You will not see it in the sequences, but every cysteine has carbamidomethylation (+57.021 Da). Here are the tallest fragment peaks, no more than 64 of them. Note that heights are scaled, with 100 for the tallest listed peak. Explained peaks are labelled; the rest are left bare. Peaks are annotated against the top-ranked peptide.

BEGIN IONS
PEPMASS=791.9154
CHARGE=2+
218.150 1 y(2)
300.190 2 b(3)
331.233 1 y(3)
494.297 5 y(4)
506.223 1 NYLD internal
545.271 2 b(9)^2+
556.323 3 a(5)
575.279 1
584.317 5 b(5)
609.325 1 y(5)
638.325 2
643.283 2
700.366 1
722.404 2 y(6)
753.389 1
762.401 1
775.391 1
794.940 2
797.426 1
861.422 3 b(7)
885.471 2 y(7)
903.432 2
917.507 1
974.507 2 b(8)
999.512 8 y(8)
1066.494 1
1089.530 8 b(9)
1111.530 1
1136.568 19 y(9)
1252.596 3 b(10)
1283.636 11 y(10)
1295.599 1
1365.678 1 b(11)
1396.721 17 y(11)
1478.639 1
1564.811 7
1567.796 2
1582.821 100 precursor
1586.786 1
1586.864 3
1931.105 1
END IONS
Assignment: SVLFHNYLDYLAK [0.99]
Molecular formula: C76H111N17O20
Monoisotopic mass: 1581.8191 Da
Error: -1.8 ppm
Intensity explained: 86%
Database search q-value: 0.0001
Measured neutral mass: 1581.816 Da
Order not fixed by the main ion series: S1-V2, A12-K13

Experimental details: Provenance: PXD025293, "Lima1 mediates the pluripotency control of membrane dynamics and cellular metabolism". Derived from Mus musculus. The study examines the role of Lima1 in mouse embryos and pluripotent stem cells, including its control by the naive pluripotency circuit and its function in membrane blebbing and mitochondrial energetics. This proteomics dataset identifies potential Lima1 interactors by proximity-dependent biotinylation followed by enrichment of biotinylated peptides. Sample details: treatment: proximity-dependent biotinylation of Lima1 interactors; extract: anti-biotin antibody enrichment of biotinylated peptides. The sample was digested using trypsin. The instrument in this experiment was timsTOF Pro. Multiply charged fragments may be listed at their singly charged m/z, since the data were charge-deconvoluted.